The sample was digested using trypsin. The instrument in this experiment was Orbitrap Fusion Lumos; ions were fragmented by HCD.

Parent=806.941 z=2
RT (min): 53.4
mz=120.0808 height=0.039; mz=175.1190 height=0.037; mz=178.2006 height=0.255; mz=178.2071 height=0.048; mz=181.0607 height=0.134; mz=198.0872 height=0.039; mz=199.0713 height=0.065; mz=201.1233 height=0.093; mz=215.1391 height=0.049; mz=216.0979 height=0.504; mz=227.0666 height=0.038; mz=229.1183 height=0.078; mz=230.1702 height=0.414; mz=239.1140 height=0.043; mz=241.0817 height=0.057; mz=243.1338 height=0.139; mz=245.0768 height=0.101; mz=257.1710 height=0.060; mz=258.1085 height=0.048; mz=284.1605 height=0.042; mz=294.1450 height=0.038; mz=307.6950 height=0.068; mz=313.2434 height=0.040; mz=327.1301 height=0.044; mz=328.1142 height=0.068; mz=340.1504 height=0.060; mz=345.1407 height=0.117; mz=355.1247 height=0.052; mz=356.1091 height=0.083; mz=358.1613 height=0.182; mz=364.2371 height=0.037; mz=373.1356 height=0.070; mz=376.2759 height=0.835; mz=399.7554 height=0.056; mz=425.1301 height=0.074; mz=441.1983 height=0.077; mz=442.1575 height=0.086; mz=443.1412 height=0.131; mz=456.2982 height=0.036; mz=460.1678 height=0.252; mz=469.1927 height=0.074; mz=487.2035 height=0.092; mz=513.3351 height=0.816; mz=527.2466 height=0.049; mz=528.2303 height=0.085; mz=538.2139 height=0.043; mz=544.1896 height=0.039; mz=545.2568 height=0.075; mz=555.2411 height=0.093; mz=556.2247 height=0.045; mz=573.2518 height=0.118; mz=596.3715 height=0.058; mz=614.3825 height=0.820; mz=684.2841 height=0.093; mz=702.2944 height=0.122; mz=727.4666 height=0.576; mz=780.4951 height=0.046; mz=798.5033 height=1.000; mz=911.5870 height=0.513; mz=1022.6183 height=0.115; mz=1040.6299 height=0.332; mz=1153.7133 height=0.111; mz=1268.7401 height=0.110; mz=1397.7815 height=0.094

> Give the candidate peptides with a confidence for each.
SQEDLEIALTHK(+229.16)
Conf.: 99%

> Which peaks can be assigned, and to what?
mz,ion
198.0872,b2-H2O
199.0713,b2-NH3
201.1233,internal-DL-CO
215.1391,internal-LT
216.0979,b2
227.0666,internal-ED-H2O
229.1183,internal-DL
230.1702,cleaved tag
239.1140,internal-TH
243.1338,internal-LE
245.0768,internal-ED
258.1085,internal-QE
327.1301,b3-H2O
328.1142,b3-NH3
340.1504,internal-EDL-H2O
345.1407,b3
355.1247,internal-QED-H2O
358.1613,internal-EDL
373.1356,internal-QED
376.2759,y1
442.1575,b4-H2O
443.1412,b4-NH3
456.2982,y6++
460.1678,b4
487.2035,internal-EDLE
513.3351,y2
545.2568,a5
555.2411,b5-H2O
556.2247,b5-NH3
573.2518,b5
596.3715,y3-H2O
614.3825,y3
684.2841,b6-H2O
702.2944,b6
727.4666,y4
780.4951,y5-H2O
798.5033,y5
911.5870,y6
1022.6183,y7-H2O
1040.6299,y7
1153.7133,y8
1268.7401,y9
1397.7815,y10